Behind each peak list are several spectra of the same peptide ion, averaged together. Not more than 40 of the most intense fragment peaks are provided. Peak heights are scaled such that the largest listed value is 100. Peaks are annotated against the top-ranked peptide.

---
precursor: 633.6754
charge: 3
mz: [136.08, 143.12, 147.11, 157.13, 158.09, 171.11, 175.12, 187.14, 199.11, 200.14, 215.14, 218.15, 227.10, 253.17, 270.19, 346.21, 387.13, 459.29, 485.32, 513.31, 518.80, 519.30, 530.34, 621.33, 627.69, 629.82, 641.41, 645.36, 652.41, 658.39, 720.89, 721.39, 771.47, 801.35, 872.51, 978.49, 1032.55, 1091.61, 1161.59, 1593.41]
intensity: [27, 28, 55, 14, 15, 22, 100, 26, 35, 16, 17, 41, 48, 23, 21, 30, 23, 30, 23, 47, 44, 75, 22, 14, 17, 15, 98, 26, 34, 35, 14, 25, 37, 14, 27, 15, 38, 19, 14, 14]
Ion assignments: internal-LG-CO 143.12, y1 147.11, internal-LG 171.11, internal-TL-CO 187.14, internal-PE-CO 199.11, y2-H2O 200.14, internal-TL 215.14, y2 218.15, internal-PE 227.10, b2-NH3 253.17, b2 270.19, y4 346.21, internal-PEC[+57.0215] 387.13, y5 459.29, a5 485.32, b5 513.31, y12++ 629.82, y7 658.39, y8 771.47, y9 872.51, y10 1032.55, y11 1161.59
Hits:
1. LRGSVN[+14.0157]PEC[+57.0215]TLAQLGAAK - 0.99
Mods: methylation on N6 and carbamidomethylation on C9
Formula: C80H139N25O26S
Monoisotopic mass: 1898.0044 Da
Share of listed intensity explained: 53%
Bonds covered: 12 of 17
Protein match: Isocitrate lyase (aceA, P0A9G6)
Organism: Escherichia coli
Order not fixed by the main ion series: L1-R2, G3-V5, A12-Q13, G15-A16

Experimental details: Organism(s): Escherichia coli. The peptide ions were fragmented by HCD.